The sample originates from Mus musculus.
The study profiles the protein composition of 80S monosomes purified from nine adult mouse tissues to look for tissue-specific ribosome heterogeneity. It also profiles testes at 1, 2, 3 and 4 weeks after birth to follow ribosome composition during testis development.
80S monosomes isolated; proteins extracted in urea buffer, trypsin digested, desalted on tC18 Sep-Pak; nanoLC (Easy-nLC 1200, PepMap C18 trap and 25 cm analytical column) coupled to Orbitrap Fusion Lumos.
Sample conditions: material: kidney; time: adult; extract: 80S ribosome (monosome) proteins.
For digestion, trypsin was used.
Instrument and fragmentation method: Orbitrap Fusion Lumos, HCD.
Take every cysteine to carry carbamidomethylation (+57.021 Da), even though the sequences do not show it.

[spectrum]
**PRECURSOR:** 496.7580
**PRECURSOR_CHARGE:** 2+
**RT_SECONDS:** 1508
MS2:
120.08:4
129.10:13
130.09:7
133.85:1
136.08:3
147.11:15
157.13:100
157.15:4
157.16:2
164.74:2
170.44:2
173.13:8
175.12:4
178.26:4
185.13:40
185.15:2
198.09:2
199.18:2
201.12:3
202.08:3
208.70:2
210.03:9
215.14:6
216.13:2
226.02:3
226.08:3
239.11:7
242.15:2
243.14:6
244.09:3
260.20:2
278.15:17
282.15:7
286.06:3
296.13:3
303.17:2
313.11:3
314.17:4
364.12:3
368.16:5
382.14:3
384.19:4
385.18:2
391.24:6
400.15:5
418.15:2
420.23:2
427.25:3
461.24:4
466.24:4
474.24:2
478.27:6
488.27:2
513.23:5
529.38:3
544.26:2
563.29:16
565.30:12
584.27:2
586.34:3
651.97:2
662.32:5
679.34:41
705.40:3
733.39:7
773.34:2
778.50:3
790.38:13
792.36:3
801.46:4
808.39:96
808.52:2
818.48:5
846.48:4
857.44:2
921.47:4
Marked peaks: 147.11: y1 +K; 278.15: y2 +M; 391.24: y3 +I; 478.27: y4 +S; 565.30: y5 +S; 679.34: y6 +N; 808.39: y7 +E; 921.47: y8 +L; 461.24: y8²⁺; 185.13: b2 +AL; 314.17: b3 +E; 129.10: y1-H2O; 130.09: y1-NH3; 662.32: y6-NH3; 790.38: y7-H2O; 584.27: b6-H2O; 157.13: a2; 173.13: SI-CO internal; 201.12: SI internal; 202.08: NS internal; 215.14: LE-CO internal; 226.08: EN-H2O internal; 243.14: LE internal; 244.09: EN internal; 418.15: ENSS internal
Likeliest peptide: ALENSSIMK, secure
Elemental formula: C41H73N11O15S
Calculated monoisotopic mass: 991.5008 Da
Mass error: +0.6 ppm
Intensity explained: 70%
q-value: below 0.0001